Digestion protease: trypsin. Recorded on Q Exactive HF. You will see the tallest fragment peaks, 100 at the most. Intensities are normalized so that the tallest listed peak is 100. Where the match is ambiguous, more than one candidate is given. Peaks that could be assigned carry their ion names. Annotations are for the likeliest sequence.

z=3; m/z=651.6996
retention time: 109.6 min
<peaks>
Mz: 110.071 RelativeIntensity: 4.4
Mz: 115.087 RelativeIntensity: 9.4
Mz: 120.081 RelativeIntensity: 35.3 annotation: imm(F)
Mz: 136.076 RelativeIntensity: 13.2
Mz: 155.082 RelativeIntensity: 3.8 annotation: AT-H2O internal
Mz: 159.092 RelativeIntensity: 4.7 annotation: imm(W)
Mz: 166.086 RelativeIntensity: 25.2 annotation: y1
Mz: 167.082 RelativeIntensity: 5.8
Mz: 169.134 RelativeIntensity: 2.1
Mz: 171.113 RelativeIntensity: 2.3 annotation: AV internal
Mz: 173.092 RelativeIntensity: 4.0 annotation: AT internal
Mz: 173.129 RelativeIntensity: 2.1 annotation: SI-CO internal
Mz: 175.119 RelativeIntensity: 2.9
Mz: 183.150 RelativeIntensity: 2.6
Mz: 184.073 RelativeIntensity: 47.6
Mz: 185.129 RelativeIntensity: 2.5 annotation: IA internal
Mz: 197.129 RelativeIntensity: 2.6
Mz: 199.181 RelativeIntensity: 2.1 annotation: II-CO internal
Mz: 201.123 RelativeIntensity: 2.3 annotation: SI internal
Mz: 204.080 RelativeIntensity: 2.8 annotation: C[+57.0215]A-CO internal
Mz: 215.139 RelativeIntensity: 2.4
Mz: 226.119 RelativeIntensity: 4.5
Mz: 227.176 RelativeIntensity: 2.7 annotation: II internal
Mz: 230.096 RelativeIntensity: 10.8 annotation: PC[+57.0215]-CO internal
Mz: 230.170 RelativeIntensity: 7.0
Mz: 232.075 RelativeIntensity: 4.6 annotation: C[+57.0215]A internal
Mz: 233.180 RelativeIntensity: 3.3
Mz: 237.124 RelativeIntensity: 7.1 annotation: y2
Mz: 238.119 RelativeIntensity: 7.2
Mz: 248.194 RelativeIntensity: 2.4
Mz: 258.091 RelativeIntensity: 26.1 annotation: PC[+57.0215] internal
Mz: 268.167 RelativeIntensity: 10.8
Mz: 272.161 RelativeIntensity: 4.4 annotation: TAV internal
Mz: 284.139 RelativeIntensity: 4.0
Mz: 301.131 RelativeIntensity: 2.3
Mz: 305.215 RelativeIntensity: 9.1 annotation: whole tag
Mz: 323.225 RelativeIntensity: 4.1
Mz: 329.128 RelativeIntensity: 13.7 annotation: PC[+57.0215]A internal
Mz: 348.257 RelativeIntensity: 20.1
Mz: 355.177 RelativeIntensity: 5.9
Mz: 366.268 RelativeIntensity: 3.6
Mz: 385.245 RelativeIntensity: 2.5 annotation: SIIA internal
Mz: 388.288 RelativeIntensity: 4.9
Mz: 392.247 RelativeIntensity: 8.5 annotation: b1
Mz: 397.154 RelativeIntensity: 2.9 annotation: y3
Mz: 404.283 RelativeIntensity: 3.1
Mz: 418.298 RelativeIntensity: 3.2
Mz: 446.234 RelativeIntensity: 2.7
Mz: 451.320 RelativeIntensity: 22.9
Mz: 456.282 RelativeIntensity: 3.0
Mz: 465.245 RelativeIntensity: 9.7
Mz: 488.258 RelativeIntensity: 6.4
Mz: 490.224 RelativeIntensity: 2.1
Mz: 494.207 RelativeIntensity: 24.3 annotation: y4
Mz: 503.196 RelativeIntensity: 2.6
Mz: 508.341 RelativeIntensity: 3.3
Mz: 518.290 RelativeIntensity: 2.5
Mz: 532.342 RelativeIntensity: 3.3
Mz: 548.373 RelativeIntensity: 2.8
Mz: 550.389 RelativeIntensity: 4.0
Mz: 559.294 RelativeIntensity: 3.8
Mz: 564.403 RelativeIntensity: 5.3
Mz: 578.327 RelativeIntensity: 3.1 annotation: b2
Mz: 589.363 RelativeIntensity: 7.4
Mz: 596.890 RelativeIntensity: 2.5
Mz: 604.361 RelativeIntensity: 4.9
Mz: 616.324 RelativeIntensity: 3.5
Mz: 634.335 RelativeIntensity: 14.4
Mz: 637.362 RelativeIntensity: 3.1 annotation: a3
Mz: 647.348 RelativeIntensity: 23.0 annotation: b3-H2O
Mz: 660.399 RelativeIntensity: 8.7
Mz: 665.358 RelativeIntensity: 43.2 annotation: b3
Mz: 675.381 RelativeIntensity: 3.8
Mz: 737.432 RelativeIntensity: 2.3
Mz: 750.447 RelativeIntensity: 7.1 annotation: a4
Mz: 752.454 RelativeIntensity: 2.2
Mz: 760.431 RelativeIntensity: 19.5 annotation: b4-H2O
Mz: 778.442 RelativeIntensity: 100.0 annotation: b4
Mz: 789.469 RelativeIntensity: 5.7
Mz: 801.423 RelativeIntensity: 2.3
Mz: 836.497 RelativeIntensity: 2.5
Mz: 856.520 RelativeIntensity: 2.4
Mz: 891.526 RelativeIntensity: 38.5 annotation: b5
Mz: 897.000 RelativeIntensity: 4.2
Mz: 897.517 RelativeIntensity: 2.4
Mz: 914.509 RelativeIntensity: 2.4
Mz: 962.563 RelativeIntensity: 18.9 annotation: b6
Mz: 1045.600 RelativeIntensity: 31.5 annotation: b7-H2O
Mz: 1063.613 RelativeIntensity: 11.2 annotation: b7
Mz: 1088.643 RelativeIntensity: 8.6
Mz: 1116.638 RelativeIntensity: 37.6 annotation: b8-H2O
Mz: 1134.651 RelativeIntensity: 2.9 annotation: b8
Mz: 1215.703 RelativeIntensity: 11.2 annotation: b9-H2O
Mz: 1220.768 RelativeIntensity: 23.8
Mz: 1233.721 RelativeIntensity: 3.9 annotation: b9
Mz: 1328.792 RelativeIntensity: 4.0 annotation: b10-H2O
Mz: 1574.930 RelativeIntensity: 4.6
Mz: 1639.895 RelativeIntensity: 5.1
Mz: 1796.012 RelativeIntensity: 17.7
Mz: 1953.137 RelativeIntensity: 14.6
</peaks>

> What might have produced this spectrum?
[+304.2071]-SWSIIATAVLLPC[+57.0215]AF
Confidence: almost certain

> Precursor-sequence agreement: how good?
The error is +0.2 ppm, given a calculated m/z of 651.6995.